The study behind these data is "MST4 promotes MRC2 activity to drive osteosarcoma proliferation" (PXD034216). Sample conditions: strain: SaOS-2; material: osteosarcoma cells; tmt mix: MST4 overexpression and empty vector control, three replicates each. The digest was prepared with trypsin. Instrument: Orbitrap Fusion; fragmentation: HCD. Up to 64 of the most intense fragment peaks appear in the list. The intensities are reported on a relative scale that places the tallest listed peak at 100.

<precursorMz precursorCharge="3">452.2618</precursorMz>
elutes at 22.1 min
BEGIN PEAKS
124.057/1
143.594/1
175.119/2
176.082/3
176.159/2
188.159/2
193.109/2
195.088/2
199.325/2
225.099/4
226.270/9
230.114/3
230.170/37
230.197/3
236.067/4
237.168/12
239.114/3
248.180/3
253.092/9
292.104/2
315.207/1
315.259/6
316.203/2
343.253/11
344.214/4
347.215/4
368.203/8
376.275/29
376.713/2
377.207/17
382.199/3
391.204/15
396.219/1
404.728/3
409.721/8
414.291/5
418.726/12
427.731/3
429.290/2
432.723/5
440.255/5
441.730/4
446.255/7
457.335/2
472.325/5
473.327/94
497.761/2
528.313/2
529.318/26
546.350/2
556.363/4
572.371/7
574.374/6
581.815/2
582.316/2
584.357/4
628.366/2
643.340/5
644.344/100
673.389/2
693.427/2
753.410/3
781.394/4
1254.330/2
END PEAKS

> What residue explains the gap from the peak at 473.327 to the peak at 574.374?
The spacing of 101.047 matches threonine (T), whose residue mass is 101.048.

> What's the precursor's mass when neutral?
Result 1353.764 Da; calc: (m/z − 1.00728) × 3.

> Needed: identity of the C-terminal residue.
Lysine [K].

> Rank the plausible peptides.
(tmt)-VDEAHTPK(tmt) 90%

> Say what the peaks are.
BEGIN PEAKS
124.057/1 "?"
143.594/1 "?"
175.119/2 "?"
176.082/3 "?"
176.159/2 "?"
188.159/2 "?"
193.109/2 "?"
195.088/2 "?"
199.325/2 "?"
225.099/4 "?"
226.270/9 "?"
230.114/3 "?"
230.170/37 "whole tag"
230.197/3 "?"
236.067/4 "?"
237.168/12 "y2++"
239.114/3 "internal HT"
248.180/3 "?"
253.092/9 "?"
292.104/2 "?"
315.207/1 "?"
315.259/6 "?"
316.203/2 "?"
343.253/11 "?"
344.214/4 "?"
347.215/4 "y4-H2O++"
368.203/8 "?"
376.275/29 "y1"
376.713/2 "?"
377.207/17 "?"
382.199/3 "b5-H2O++"
391.204/15 "b5++"
396.219/1 "?"
404.728/3 "?"
409.721/8 "?"
414.291/5 "?"
418.726/12 "?"
427.731/3 "?"
429.290/2 "?"
432.723/5 "b6-H2O++"
440.255/5 "?"
441.730/4 "b6++"
446.255/7 "precursor-H2O+++"
457.335/2 "?"
472.325/5 "?"
473.327/94 "y2"
497.761/2 "?"
528.313/2 "?"
529.318/26 "?"
546.350/2 "?"
556.363/4 "y3-H2O"
572.371/7 "?"
574.374/6 "y3"
581.815/2 "?"
582.316/2 "?"
584.357/4 "?"
628.366/2 "?"
643.340/5 "?"
644.344/100 "b4"
673.389/2 "?"
693.427/2 "y4-H2O"
753.410/3 "?"
781.394/4 "?"
1254.330/2 "?"
END PEAKS

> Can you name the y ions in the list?
y1, y2 and y3.

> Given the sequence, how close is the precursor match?
The theoretical value, m/z 452.2625, yields a relative error of -1.7 ppm.